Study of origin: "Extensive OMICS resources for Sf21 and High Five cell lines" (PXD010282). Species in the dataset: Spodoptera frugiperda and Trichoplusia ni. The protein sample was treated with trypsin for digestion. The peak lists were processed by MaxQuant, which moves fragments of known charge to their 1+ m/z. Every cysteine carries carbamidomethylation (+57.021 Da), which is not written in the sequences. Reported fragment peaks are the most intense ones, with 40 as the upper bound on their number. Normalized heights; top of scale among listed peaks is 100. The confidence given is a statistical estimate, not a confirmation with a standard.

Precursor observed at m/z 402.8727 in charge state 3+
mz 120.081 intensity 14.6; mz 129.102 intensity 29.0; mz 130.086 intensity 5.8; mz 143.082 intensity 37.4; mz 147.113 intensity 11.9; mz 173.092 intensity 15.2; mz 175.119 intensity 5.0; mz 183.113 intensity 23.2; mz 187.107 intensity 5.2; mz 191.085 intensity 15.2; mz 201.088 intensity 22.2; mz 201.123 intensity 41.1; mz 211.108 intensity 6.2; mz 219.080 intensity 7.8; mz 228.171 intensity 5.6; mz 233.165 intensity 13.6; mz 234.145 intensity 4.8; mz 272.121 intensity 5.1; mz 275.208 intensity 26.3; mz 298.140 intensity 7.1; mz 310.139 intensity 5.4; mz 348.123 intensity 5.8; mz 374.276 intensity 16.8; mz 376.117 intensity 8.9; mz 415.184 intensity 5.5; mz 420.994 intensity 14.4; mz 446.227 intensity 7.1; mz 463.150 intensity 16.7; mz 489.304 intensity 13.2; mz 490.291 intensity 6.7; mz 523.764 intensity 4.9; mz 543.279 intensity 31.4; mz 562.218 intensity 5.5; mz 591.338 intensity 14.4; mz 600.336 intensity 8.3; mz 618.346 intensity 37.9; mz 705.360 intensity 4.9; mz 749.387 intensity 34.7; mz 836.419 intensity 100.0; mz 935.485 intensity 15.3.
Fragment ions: 147.113 -> y(1); 275.208 -> y(2); 374.276 -> y(3); 489.304 -> y(4); 618.346 -> y(5); 749.387 -> y(6); 836.419 -> y(7); 935.485 -> y(8); 143.082 -> b(2); 272.121 -> b(3); 129.102 -> y(1)-18; 130.086 -> y(1)-17; 600.336 -> y(5)-18; 523.764 -> y(9)-18^2; 173.092 -> internal-AE-28; 187.107 -> internal-VS; 191.085 -> internal-SM-28; 201.088 -> internal-AE; 219.080 -> internal-SM; 228.171 -> internal-VK; 348.123 -> internal-SME; 376.117 -> internal-MED; 463.150 -> internal-SMED
Rank 1: AAEVSMEDVKK (confidence 99%)
Mods: none; Theoretical neutral mass: 1205.5962 Da; Error: +0.1 ppm; Matched intensity: 68%; Backbone bonds with an ion: 9 of 10; From protein: RuvB-like helicase (LOC113508933, A0A7E5X5W2); Observed mass: 1205.596 Da; Order not fixed by the main ion series: none